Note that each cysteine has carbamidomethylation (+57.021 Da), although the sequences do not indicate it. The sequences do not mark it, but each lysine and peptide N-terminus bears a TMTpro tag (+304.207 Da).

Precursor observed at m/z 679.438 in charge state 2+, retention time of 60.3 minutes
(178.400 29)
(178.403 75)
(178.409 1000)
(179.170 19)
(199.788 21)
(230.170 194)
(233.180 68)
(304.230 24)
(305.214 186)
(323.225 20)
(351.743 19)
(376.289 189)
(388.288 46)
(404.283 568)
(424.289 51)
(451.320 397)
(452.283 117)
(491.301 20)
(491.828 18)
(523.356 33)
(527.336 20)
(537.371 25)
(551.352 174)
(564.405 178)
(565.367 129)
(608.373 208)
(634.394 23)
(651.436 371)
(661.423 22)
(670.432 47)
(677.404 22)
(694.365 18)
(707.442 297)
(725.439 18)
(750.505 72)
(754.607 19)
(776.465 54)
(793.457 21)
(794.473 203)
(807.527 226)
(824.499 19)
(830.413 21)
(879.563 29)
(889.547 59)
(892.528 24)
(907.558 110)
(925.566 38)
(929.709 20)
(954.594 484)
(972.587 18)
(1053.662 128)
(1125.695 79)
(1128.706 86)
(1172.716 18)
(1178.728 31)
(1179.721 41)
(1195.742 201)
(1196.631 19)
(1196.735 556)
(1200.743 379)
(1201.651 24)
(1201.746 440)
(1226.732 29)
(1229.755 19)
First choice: VFGVSLK
Confidence: firm, 99%
Theoretical neutral mass: 1356.8626 Da
Cleavages seen: 6 of 6
Taxon: Homo sapiens
Observed mass: 1356.861 Da
Order not shown by the fragments: none
Assigned peaks:
m/z 305.21: whole tag
m/z 376.29: a(1)
m/z 404.28: b(1)
m/z 451.32: y(1)
m/z 523.36: a(2)
m/z 551.35: b(2)
m/z 564.41: y(2)
m/z 608.37: b(3)
m/z 651.44: y(3)
m/z 670.43: precursor-H2O++
m/z 707.44: b(4)
m/z 750.51: y(4)
m/z 776.47: b(5)-H2O
m/z 794.47: b(5)
m/z 807.53: y(5)
m/z 879.56: a(6)
m/z 889.55: b(6)-H2O
m/z 907.56: b(6)
m/z 954.59: y(6)

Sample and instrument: Derived from Homo sapiens. The proteins were cleaved with trypsin. Peptides were fragmented with HCD and the spectra were recorded on Orbitrap Fusion Lumos.